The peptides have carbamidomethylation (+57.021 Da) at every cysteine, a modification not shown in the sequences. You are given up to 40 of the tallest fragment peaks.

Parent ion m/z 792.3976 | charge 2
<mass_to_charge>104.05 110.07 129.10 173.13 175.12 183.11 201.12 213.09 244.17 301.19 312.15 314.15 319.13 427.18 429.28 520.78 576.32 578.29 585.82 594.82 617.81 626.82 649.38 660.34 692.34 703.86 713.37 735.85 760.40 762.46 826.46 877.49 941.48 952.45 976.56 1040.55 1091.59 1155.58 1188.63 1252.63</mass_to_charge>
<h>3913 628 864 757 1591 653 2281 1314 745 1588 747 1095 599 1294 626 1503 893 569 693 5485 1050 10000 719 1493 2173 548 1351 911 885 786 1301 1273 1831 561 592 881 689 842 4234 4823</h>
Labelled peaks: immonium M = 104.05 | immonium H = 110.07 | y1-H2O = 129.10 | a2 = 173.13 | b2-H2O = 183.11 | b2 = 201.12 | int. PD = 213.09 | y2 = 244.17 | y3 = 301.19 | int. PDV = 312.15 | b3-H2O = 314.15 | int. PDVD = 427.18 | y4 = 429.28 | y9++ = 520.78 | y5 = 576.32 | y10++ = 578.29 | y11-CH4SO++ = 594.82 | y11-H2O++ = 617.81 | y11++ = 626.82 | y6-CH4SO = 649.38 | y12-CH4SO++ = 660.34 | y12++ = 692.34 | y13-CH4SO++ = 703.86 | y6 = 713.37 | y13++ = 735.85 | y7-CH4SO = 762.46 | y7 = 826.46 | y8-CH4SO = 877.49 | y8 = 941.48 | y9-CH4SO = 976.56 | y9 = 1040.55 | y10-CH4SO = 1091.59 | y10 = 1155.58 | y11-CH4SO = 1188.63 | y11 = 1252.63
First choice: ISMPDVDLHM(+15.99)KGPK, probability 0.99
Mods: oxidation on M10
Elemental formula: C68H114N18O21S2
Backbone bonds with an ion: 12 of 13
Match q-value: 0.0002
Neutral mass: 1582.781 Da
Residues whose order the peaks leave open: P13-K14

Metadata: Source organism: Homo sapiens. Recorded for this sample: material: right atrium biopsy; clinical group: mitral valve regurgitation; fraction: 11. The digest was prepared with trypsin. How were the spectra acquired? On Q Exactive, using HCD.